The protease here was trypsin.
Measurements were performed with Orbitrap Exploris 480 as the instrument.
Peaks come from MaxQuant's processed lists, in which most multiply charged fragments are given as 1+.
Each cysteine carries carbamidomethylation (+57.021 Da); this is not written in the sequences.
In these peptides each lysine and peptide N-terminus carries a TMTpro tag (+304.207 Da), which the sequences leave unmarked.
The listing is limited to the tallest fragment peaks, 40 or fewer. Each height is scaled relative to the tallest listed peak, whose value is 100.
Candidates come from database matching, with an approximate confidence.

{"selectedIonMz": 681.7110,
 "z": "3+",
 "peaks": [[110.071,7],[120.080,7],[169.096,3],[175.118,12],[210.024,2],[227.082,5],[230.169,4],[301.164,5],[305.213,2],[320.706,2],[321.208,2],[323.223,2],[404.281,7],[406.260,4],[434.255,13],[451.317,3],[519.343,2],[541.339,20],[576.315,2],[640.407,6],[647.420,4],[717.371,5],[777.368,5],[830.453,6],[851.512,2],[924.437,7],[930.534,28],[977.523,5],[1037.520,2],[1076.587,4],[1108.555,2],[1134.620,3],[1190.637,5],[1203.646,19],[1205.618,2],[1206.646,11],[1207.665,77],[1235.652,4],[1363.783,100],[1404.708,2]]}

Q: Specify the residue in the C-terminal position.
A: R = arginine.

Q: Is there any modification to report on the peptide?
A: No, there is none to report.

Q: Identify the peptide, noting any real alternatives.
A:
* VHVPTPAIFSDEGLTR - 99%

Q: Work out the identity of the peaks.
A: y(1) = 175.118, y(7) = 777.368, y(8) = 924.437, y(9) = 1037.520, y(10) = 1108.555, y(11) = 1205.618, b(1) = 404.281, b(2) = 541.339, b(3) = 640.407, b(3)++ = 320.706, imm. H = 110.071, imm. F = 120.080, tag ion = 305.213

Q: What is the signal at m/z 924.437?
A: At m/z 924.437: y(8), corresponding to the last 8 residues (FSDEGLTR), charge 1+.

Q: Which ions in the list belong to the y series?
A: y1, y7, y8, y9, y10 and y11.